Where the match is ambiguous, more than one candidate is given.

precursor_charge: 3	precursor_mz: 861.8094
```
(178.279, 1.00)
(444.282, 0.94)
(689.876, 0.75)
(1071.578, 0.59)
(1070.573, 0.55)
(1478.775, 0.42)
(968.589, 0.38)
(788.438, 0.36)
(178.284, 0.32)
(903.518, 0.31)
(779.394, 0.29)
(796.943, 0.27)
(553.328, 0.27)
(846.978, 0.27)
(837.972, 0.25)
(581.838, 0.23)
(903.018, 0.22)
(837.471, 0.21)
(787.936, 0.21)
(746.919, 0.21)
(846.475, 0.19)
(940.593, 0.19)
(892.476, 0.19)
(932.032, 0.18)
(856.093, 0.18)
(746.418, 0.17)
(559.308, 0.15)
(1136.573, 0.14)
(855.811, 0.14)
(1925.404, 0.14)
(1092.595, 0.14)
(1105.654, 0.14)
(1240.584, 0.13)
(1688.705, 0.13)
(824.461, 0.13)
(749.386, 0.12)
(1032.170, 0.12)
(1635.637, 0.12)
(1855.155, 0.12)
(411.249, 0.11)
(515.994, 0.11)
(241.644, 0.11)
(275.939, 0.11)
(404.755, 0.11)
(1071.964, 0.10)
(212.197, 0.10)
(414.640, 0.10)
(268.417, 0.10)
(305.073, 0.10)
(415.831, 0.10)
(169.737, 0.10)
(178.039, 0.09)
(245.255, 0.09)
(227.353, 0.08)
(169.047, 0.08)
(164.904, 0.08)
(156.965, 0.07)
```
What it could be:
#1 RNIGIVTTLHGTDITVLGYDPSLK - fairly confident, 90%
Modifications: none; Monoisotopic mass: 2582.4068 Da; Mass error: -0.2 ppm; Bond coverage: 10 of 23; Taxon: Bacillus subtilis; Neutral mass: 2582.406 Da; Stretches of unproven order: R1-L9, T12-D13, G18-Y19, P21-K24
Assignments:
  444.282 y4
  553.328 b10 2+
  559.308 y5
  581.838 b11 2+
  689.876 b13 2+
  746.418 b14 2+
  746.919 b14 2+ isotope
  779.394 y7
  787.936 b15-H2O 2+
  788.438 b15-H2O 2+ isotope
  796.943 b15 2+
  837.471 b16-H2O 2+
  837.972 b16-H2O 2+ isotope
  846.475 b16 2+
  846.978 b16 2+ isotope
  855.811 precursor-H2O 3+
  892.476 y8
  903.018 b17 2+
  903.518 b17 2+ isotope
  940.593 a9
  968.589 b9
  1070.573 b20 2+
  1092.595 y10
  1105.654 b10
  1478.775 y14

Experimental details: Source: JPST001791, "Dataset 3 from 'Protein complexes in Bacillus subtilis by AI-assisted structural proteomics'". The material is from Bacillus subtilis subsp. subtilis str. 168. Sample details: strain: 168; material: cells, soluble proteome; treatment: in-cell crosslinking with DSSO; extract: crosslinked peptides enriched by cation exchange and size exclusion chromatography. enzyme=trypsin. Acquisition was done on Orbitrap Fusion Lumos.